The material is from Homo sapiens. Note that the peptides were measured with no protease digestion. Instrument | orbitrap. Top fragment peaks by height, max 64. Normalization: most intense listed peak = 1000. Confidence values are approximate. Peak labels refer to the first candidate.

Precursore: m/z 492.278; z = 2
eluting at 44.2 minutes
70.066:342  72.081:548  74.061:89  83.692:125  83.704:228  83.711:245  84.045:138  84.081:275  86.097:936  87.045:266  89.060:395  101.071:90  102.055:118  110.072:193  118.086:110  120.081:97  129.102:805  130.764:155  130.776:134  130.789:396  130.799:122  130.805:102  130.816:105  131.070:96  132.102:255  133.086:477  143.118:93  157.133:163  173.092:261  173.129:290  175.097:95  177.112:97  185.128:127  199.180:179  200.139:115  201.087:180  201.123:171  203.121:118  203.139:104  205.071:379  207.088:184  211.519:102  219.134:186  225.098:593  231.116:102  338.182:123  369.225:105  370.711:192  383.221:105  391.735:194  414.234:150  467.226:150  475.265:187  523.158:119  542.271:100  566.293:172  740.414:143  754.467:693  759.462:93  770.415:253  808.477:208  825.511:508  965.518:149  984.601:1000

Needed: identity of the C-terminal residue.
Leucine or isoleucine, written L/I.

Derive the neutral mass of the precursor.
Multiplying (m/z − 1.00728) by 2 gives a neutral mass of 982.541 Da.

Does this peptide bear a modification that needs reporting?
No, nothing to report.

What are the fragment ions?
Imm-L/I	86.097
b(2)	225.098
Imm-V	72.081
Imm-K-NH3	84.081
y(1)	132.102
Imm-H	110.072
y(2)	219.134
b(2)-H2O	207.088
b(5)	566.293
y(2)-H2O	201.123
b(4)	467.226
Imm-E-H2O	84.045
b(3)	338.182
Imm-E	102.055
b(7)++	383.221
y(7)	759.462

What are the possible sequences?
SHLEVAKSL
Estimated confidence: 0.99

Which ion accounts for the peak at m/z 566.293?
The signal at m/z 566.293 corresponds to b(5), namely the first 5 residues (SHLEV), charge 1+.